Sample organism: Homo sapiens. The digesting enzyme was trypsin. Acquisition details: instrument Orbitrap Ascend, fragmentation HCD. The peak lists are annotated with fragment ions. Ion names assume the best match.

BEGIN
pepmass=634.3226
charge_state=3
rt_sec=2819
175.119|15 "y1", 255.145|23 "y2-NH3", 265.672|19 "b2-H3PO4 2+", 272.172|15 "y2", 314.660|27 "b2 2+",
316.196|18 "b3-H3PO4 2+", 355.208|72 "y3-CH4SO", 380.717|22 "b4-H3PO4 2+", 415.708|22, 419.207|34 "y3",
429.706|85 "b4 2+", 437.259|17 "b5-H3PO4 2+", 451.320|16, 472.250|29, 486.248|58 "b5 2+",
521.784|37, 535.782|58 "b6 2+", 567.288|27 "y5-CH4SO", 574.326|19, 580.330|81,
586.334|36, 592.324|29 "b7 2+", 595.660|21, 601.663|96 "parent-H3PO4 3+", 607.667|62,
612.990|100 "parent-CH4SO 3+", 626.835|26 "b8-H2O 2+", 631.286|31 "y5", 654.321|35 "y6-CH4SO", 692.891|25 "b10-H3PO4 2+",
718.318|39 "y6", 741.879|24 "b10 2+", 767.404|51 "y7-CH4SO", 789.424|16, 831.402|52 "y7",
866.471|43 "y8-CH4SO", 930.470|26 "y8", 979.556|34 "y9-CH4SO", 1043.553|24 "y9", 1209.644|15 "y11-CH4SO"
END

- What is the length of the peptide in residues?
  It contains 13 residues.

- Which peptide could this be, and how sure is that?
    [TMTpro]-RS[Phospho]TELVLSPDM[Oxidation]PR (probable)

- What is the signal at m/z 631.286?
  For m/z 631.286, the assignment is y5: the last 5 residues (PDMPR), charge 1+.

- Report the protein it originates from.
  RB1-inducible coiled-coil protein 1 (RB1CC1, Q8TDY2), residues 236 to 248.

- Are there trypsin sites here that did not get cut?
  1, located after R1.